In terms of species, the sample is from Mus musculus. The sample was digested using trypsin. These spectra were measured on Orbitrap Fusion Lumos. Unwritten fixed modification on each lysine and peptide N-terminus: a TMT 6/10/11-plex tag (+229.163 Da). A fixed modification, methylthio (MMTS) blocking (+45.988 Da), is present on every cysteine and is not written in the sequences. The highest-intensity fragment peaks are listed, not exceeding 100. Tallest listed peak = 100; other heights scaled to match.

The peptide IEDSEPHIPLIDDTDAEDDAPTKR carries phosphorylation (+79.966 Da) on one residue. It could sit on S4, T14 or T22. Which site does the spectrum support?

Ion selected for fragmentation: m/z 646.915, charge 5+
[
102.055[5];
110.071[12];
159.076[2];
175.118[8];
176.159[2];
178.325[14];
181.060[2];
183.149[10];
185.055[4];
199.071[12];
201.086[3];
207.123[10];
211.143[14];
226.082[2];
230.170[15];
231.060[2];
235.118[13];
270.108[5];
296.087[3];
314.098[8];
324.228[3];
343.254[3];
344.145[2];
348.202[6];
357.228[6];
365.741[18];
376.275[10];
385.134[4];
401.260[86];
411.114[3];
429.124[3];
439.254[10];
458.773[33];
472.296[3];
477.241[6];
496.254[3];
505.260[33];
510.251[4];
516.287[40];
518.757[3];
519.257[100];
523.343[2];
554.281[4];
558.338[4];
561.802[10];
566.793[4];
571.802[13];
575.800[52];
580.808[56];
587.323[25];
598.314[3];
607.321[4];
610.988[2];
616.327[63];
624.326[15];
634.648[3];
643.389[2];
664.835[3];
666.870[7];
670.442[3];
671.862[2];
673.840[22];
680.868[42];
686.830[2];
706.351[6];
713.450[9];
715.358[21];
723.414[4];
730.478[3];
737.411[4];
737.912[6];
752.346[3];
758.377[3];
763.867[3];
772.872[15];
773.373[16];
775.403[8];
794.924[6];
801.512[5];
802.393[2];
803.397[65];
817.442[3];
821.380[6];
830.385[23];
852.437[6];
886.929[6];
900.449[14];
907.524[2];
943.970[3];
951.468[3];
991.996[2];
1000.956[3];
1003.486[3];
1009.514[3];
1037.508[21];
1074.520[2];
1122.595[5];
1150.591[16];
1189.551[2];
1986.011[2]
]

Site: T14. Peptide: IEDSEPHIPLIDDT(+79.97)DAEDDAPTKR. The ion evidence from y5 2+ at 401.260, y8 2+ at 580.808 and y9 2+ at 616.327 matches a modified T14 and not a modification on T22. The assignment to T14 agrees with b7 2+ at 519.257, b8 2+ at 575.800 and b5 at 803.397, while the assignment to S4 does not.

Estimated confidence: near certain, 99%
Peaks accounted for: 519.26: b7 2+, 401.26: y5 2+, 803.40: b5, 616.33: y9 2+, 580.81: y8 2+, 575.80: b8 2+, 680.87: b10 2+, 516.29: y7 2+, 458.77: y6 2+, 587.32: b3, 830.39: y13-H3PO4 2+, 673.84: y10 2+, 1037.51: b7, 715.36: y11-H3PO4 2+, 365.74: y4 2+, 773.37: y12-H3PO4 2+ iso1, 1150.59: b8, 772.87: y12-H3PO4 2+, 624.33: b9 2+, 230.17: whole tag, 211.14: internal-IP, 900.45: b6, 571.80: y8-H2O 2+, 235.12: internal-PH, 110.07: imm H, 207.12: internal-PH-CO, 183.15: internal-IP-CO, 439.25: internal-PLID, 713.45: y4-NH3, 775.40: a5, 175.12: y1, 477.24: internal-EPHI, 794.92: b12 2+, 886.93: y14-H3PO4 2+, 852.44: b13 2+, 737.91: b11 2+ iso1, 357.23: y4-NH3 2+, 348.20: internal-PHI, 1122.60: a8, 801.51: y5, 102.06: imm E, 558.34: internal-PHIPL, 737.41: b11 2+, 566.79: b8-H2O 2+, 510.25: b7-H2O 2+, 554.28: internal-PLIDD, 607.32: y9-H2O 2+, 472.30: b2, 730.48: y4, 951.47: b15-H3PO4 2+, 201.09: internal-AE, 343.25: b1, 664.84: y10-H2O 2+, 324.23: internal-IPL, 1009.51: a7, 231.06: internal-DD, 671.86: b10-H2O 2+, 344.15: internal-IDD, 992.00: y16-H3PO4 2+